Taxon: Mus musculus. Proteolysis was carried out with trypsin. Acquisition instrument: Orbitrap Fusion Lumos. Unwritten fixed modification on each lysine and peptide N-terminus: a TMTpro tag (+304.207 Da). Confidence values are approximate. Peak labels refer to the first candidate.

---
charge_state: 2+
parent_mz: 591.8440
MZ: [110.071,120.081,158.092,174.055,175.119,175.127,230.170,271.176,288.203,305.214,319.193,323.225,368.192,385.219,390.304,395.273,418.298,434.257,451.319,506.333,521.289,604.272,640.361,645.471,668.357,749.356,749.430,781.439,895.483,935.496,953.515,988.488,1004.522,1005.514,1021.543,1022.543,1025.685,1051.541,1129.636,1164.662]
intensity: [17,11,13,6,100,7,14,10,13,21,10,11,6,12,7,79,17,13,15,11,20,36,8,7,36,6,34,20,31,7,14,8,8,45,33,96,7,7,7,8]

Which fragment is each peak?
175.119 (y1), 288.203 (y2), 749.430 (y6), 434.257 (b1), 521.289 (b2), 668.357 (b3), 781.439 (b4), 895.483 (b5), 158.092 (y1-NH3), 271.176 (y2-NH3), 385.219 (y3-NH3), 640.361 (a3), 120.081 (F immonium), 305.214 (tag ion)

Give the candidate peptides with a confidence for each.
ESFLNLR
ID confidence: confident

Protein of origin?
FGFR1 oncogene partner 2 homolog (Fgfr1op2, Q9CRA9), residues 223 to 229.

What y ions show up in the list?
y1, y2 and y6.

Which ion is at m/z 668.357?
m/z 668.357 is identified as b3, representing the first 3 residues (ESF), charge 1+.